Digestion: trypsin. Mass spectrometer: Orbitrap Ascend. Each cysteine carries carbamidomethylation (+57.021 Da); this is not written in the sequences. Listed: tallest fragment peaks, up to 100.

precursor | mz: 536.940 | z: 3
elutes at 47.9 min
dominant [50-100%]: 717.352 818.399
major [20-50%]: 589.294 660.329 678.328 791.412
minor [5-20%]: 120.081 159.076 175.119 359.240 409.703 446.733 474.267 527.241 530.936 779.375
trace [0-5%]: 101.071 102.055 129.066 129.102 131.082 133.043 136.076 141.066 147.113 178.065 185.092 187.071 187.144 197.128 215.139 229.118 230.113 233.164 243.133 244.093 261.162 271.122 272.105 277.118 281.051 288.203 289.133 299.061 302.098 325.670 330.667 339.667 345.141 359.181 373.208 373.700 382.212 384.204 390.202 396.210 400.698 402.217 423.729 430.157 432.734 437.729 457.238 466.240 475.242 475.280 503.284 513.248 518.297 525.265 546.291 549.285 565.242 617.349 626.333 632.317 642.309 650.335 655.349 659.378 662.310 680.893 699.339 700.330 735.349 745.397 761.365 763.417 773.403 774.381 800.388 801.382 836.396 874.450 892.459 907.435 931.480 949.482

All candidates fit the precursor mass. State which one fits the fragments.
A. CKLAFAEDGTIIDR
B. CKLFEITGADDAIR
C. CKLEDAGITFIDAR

Which one? B, CKLFEITGADDAIR.

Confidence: 99%
Fragment assignments: 101.071 (internal GA-CO); 102.055 (E immonium); 120.081 (F immonium); 129.066 (internal GA); 131.082 (internal TG-CO); 133.043 (a1); 141.066 (internal TG-H2O); 159.076 (internal TG); 175.119 (y1); 187.071 (internal AD); 187.144 (internal IT-CO); 197.128 (internal IT-H2O); 215.139 (internal IT); 230.113 (internal TGA); 233.164 (internal LF-CO); 243.133 (internal EI); 244.093 (internal GAD); 261.162 (internal LF); 271.122 (b2-H2O); 272.105 (b2-NH3); 277.118 (internal FE); 288.203 (y2); 289.133 (b2); 302.098 (internal ADD); 330.667 (y6++); 339.667 (b5++); 345.141 (internal TGAD); 359.181 (y7++); 359.240 (y3); 384.204 (b3-H2O); 390.202 (internal LFE); 396.210 (b6++); 400.698 (y8-H2O++); 402.217 (b3); 409.703 (y8++); 437.729 (b7-H2O++); 446.733 (b7++); 457.238 (y4-NH3); 466.240 (y9++); 474.267 (y4); 475.242 (b8++); 503.284 (internal LFEI); 518.297 (internal KLFE); 530.936 (p-H2O+++); 549.285 (b4); 589.294 (y5); 650.335 (a5); 660.329 (y6); 678.328 (b5); 699.339 (y7-H2O); 700.330 (y7-NH3); 717.352 (y7); 763.417 (a6); 773.403 (b6-H2O); 774.381 (b6-NH3); 791.412 (b6); 800.388 (y8-H2O); 818.399 (y8); 874.450 (b7-H2O); 892.459 (b7); 931.480 (y9); 949.482 (b8)